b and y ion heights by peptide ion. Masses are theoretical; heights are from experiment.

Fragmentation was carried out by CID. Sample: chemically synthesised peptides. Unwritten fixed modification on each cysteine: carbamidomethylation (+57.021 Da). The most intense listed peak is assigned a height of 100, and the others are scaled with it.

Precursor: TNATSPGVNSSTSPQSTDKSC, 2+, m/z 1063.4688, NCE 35
388.183 1 b(4)
394.175 5 y(3)
475.215 4 b(5)
509.202 5 y(4)
610.250 5 y(5)
697.282 12 y(6)
728.357 7 b(8)
825.341 2 y(7)
826.365 100 y(16)++
842.400 2 b(9)
869.881 39 y(17)++
920.405 9 y(18)++
922.393 55 y(8)
929.432 2 b(10)
930.932 1 b(19)++
955.923 8 y(19)++
974.448 7 b(20)++
1009.425 23 y(9)
1016.464 2 b(11)
1110.473 9 y(10)
1117.512 3 b(12)
1197.505 12 y(11)
1204.544 8 b(13)
1284.537 17 y(12)
1398.580 35 y(13)
1429.655 4 b(15)
1497.649 4 y(14)
1516.687 2 b(16)
1554.670 6 y(15)
1617.735 2 b(17)
1651.723 66 y(16)
1732.762 2 b(18)
1738.755 12 y(17)
1839.802 2 y(18)

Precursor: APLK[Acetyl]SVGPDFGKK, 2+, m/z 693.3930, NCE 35
275.208 3 y(2)
282.181 6 b(3)
319.697 1 b(6)++
332.229 7 y(3)
424.237 4 y(8)++
452.287 35 b(4)
467.753 4 y(9)++
479.298 90 y(4)
527.782 7 b(10)++
539.319 13 b(5)
552.806 22 y(10)++
594.325 3 y(5)
609.348 30 y(11)++
620.340 19 b(12)++
638.387 21 b(6)
657.874 51 y(12)++
748.399 84 y(7)
847.467 36 y(8)
907.488 66 b(9)
934.499 100 y(9)
1054.557 9 b(10)
1104.605 29 y(10)
1111.578 8 b(11)
1217.689 14 y(11)
1239.673 22 b(12)

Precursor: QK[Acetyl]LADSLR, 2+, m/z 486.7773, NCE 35
175.119 13 y(1)
242.150 2 b(4)++
281.153 2 y(5)++
288.203 10 y(2)
299.171 16 b(2)
299.663 4 b(5)++
337.695 2 y(6)++
375.235 66 y(3)
412.255 9 b(3)
422.748 7 y(7)++
490.262 5 y(4)
561.299 100 y(5)
598.320 12 b(5)
674.383 94 y(6)
798.436 3 b(7)
844.489 5 y(7)

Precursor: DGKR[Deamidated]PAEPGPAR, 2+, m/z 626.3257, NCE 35
246.156 1 y(2)
301.151 7 b(3)
343.209 1 y(3)
397.711 7 y(8)++
400.230 3 y(4)
455.225 7 b(9)++
458.236 21 b(4)
476.254 9 y(9)++
497.283 49 y(5)
503.751 3 b(10)++
539.270 1 b(11)++
540.301 6 y(10)++
555.289 4 b(5)
568.812 34 y(11)++
697.363 1 y(7)
755.368 11 b(7)
794.416 100 y(8)
951.501 13 y(9)
1077.532 1 b(11)

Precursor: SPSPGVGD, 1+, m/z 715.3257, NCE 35
290.135 2 y(3)
426.198 5 b(5)
444.209 100 y(5)
525.267 32 b(6)
531.241 32 y(6)
582.288 7 b(7)
628.294 2 y(7)

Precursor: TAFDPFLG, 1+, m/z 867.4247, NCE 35
433.245 25 y(4)
435.187 2 b(4)
532.240 1 b(5)
548.271 8 y(5)
679.309 14 b(6)
695.340 6 y(6)
792.393 100 b(7)

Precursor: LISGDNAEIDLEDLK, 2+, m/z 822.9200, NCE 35
260.197 8 y(2)
314.207 8 b(3)
371.229 8 b(4)
375.224 16 y(3)
423.234 3 y(7)++
486.256 16 b(5)
487.756 11 y(8)++
504.266 22 y(4)
523.274 5 y(9)++
580.296 5 y(10)++
600.299 100 b(6)
617.350 24 y(5)
637.809 8 y(11)++
666.320 11 y(12)++
671.336 16 b(7)
709.836 100 y(13)++
732.377 70 y(6)
766.378 24 y(14)++
800.378 76 b(8)
845.461 49 y(7)
913.463 16 b(9)
974.504 57 y(8)
1028.490 24 b(10)
1045.541 46 y(9)
1141.573 14 b(11)
1159.584 32 y(10)
1270.616 22 b(12)
1274.611 11 y(11)
1331.633 24 y(12)
1385.643 16 b(13)
1418.665 100 y(13)
1498.727 22 b(14)

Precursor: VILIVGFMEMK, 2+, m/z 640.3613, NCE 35
213.160 14 b(2)
278.153 6 y(2)
326.244 35 b(3)
407.196 15 y(3)
439.328 34 b(4)
477.743 1 y(8)++
534.285 24 y(9)++
538.236 65 y(4)
595.418 25 b(6)
685.305 23 y(5)
742.486 100 b(7)
841.395 76 y(7)
873.527 17 b(8)
954.479 34 y(8)
1002.569 12 b(9)
1067.563 69 y(9)
1133.610 9 b(10)

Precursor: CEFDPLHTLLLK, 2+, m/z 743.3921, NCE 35
260.197 5 y(2)
290.081 19 b(2)
362.739 1 y(6)++
373.281 6 y(3)
419.281 2 y(7)++
437.149 17 b(3)
467.808 20 y(8)++
486.365 5 y(4)
500.713 2 b(8)++
525.321 2 y(9)++
552.176 32 b(4)
557.255 2 b(9)++
587.413 15 y(5)
598.856 10 y(10)++
613.797 5 b(10)++
649.229 2 b(5)
663.377 2 y(11)++
670.339 3 b(11)++
724.472 16 y(6)
762.313 4 b(6)
837.556 4 y(7)
899.372 9 b(7)
934.608 100 y(8)
1000.419 4 b(8)
1049.635 29 y(9)
1113.503 8 b(9)
1196.704 31 y(10)
1226.587 15 b(10)
1339.672 15 b(11)

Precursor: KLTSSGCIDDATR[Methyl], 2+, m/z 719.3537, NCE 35
242.186 8 b(2)
287.663 2 b(6)++
290.182 4 y(2)
343.234 8 b(3)
361.219 46 y(3)
367.679 1 b(7)++
430.266 7 b(4)
432.698 2 y(7)++
476.246 47 y(4)
481.734 2 b(9)++
504.724 5 y(9)++
517.298 13 b(5)
539.248 2 b(10)++
548.240 4 y(10)++
574.320 8 b(6)
574.766 2 b(11)++
591.273 30 y(5)
598.764 11 y(11)++
625.290 2 b(12)++
655.306 40 y(12)++
704.357 30 y(6)
734.350 2 b(7)
847.434 15 b(8)
864.388 21 y(7)
921.409 55 y(8)
962.461 35 b(9)
1008.441 45 y(9)
1077.488 54 b(10)
1095.474 57 y(10)
1148.525 3 b(11)
1196.521 100 y(11)
1249.573 8 b(12)
1309.605 26 y(12)

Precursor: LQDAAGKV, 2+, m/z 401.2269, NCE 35
118.086 1 y(1)
242.150 47 b(2)
246.181 2 y(2)
303.203 7 y(3)
342.687 11 b(7)++
344.685 5 y(7)++
357.177 10 b(3)
374.240 9 y(4)
428.214 6 b(4)
445.277 12 y(5)
499.251 6 b(5)
556.273 3 b(6)
560.304 100 y(6)
684.367 9 b(7)
688.362 7 y(7)

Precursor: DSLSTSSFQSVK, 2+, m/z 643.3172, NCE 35
203.066 2 b(2)
246.181 3 y(2)
316.150 14 b(3)
333.213 25 y(3)
391.706 3 y(7)++
403.182 26 b(4)
442.230 3 y(8)++
461.272 15 y(4)
485.746 30 y(9)++
504.230 15 b(5)
542.288 57 y(10)++
585.804 8 y(11)++
591.262 14 b(6)
608.340 24 y(5)
678.294 6 b(7)
695.372 43 y(6)
782.404 98 y(7)
825.362 6 b(8)
883.452 83 y(8)
953.421 23 b(9)
970.484 100 y(9)
1040.453 4 b(10)
1083.568 5 y(10)
1139.521 18 b(11)